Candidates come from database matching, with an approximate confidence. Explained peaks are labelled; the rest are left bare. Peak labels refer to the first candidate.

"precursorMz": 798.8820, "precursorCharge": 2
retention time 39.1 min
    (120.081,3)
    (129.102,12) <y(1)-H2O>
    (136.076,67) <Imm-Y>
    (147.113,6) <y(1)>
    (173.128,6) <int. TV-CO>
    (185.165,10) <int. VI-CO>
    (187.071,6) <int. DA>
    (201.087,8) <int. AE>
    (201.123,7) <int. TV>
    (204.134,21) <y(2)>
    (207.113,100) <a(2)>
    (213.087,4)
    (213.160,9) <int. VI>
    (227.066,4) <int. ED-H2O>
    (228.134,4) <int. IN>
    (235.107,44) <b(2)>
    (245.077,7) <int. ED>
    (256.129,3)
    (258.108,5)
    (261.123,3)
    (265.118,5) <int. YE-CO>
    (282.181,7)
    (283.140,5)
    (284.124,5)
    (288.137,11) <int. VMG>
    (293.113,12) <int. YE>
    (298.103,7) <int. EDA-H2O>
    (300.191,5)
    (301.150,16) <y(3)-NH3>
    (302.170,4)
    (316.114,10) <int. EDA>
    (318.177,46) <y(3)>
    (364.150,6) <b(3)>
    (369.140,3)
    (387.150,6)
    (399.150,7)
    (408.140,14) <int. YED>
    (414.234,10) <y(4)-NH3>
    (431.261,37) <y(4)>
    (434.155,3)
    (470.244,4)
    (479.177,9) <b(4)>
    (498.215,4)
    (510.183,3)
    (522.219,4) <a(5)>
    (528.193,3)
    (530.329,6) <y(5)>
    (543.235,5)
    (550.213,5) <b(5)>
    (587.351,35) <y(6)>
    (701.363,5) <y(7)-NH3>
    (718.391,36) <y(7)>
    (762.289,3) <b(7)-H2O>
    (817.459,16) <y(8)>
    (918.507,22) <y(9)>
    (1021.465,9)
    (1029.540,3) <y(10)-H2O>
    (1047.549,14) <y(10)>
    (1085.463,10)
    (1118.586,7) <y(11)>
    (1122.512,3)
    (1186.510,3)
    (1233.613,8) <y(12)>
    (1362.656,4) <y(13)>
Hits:
* AYEDAETVMGVINGK, probability 99%
Chemical formula: C68H109N17O25S
Matched intensity: 86%
Bond coverage: 13 of 14
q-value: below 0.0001
Protein: 30S ribosomal protein S1 (rpsA, B6EIY0)
Position in protein: 101-115
Protein's organism: Aliivibrio salmonicida
Observed mass: 1595.749 Da
Order not shown by the fragments: A1-Y2

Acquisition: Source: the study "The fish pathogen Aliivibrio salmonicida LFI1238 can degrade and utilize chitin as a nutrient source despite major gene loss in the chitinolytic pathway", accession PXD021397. Species sampled: Aliivibrio salmonicida LFI1238. Sample details: strain: LFI1238; medium: minimal medium with 1% beta-chitin as sole carbon source; time: mid-exponential phase. Proteins were digested with trypsin. The peptide ions were fragmented by HCD; the mass spectrometer was Q Exactive.